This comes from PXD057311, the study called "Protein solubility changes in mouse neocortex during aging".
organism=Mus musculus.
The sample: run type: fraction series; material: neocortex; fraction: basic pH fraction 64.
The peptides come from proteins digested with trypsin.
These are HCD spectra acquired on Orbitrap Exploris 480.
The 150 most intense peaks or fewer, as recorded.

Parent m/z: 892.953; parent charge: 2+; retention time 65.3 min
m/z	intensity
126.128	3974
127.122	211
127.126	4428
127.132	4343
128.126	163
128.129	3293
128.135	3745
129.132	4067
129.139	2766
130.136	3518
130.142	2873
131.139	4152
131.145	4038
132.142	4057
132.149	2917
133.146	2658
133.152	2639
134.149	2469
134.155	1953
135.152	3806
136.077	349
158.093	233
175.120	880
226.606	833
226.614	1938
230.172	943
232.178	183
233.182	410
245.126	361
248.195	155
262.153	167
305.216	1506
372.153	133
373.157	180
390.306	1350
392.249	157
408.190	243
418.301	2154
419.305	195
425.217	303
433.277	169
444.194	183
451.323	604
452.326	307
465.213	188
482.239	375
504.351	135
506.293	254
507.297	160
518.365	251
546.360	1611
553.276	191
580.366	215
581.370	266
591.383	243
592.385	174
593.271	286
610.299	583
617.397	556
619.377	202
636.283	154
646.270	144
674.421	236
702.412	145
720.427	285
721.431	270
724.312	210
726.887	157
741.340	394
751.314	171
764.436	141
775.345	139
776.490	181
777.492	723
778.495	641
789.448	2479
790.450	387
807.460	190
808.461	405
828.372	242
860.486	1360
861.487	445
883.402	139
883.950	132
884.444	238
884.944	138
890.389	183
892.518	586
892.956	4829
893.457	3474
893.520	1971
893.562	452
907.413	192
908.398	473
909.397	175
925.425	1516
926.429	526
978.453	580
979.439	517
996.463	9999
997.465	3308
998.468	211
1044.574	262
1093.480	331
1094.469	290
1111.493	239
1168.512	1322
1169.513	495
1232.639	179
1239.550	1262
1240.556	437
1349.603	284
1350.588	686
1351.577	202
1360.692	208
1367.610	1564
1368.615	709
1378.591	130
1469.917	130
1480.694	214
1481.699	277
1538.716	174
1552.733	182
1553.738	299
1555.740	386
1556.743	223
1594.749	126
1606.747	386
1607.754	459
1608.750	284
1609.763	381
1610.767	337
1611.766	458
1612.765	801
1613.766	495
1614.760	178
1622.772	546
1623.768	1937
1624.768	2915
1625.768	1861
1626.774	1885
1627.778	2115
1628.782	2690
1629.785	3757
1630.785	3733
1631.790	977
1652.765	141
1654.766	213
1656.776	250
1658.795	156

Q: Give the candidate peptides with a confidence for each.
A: (tmtpro)-LQAGDAPSMGAGYSR
Estimated confidence: 0.99
Close rivals: none found

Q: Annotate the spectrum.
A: 175.120 y1, 262.153 y2, 425.217 y3, 482.239 y4, 553.276 y5, 610.299 y6, 741.340 y7, 828.372 y8, 925.425 y9, 996.463 y10, 1111.493 y11, 1168.512 y12, 1239.550 y13, 1367.610 y14, 418.301 b1, 546.360 b2, 617.397 b3, 674.421 b4, 789.448 b5, 860.486 b6, 1044.574 b8, 1232.639 b10, 1360.692 b12, 158.093 y1-NH3, 245.126 y2-NH3, 408.190 y3-NH3, 465.213 y4-NH3, 593.271 y6-NH3, 724.312 y7-NH3, 907.413 y9-H2O, 908.398 y9-NH3, 978.453 y10-H2O, 979.439 y10-NH3, 1093.480 y11-H2O, 1094.469 y11-NH3, 1349.603 y14-H2O, 1350.588 y14-NH3, 390.306 a1, 518.365 a2, 883.950 p-H2O^2, 884.444 p-NH3^2, 892.956 p^2, 372.153 int(QAGD), 373.157 int(PSMG), 444.194 int(PSMGA), 136.077 imm. Y, 305.216 intact tag, 126.128 reporter ion, 127.122 reporter ion, 127.126 reporter ion, 127.132 reporter ion, 128.126 reporter ion, 128.129 reporter ion, 128.135 reporter ion, 129.132 reporter ion, 129.139 reporter ion, 130.136 reporter ion, 130.142 reporter ion, 131.139 reporter ion, 131.145 reporter ion, 132.142 reporter ion, 132.149 reporter ion, 133.146 reporter ion, 133.152 reporter ion, 134.149 reporter ion, 134.155 reporter ion, 135.152 reporter ion, 419.305 b1+i, 790.450 b5+i, 861.487 b6+i, 884.944 p-NH3^2+i, 893.457 p^2+i, 909.397 y9-NH3+i, 926.429 y9+i, 997.465 y10+i, 998.468 y10+2i, 1169.513 y12+i, 1240.556 y13+i, 1368.615 y14+i

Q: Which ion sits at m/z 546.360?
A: m/z 546.360 is assigned as b2, that is, the first 2 residues (LQ), charge 1+.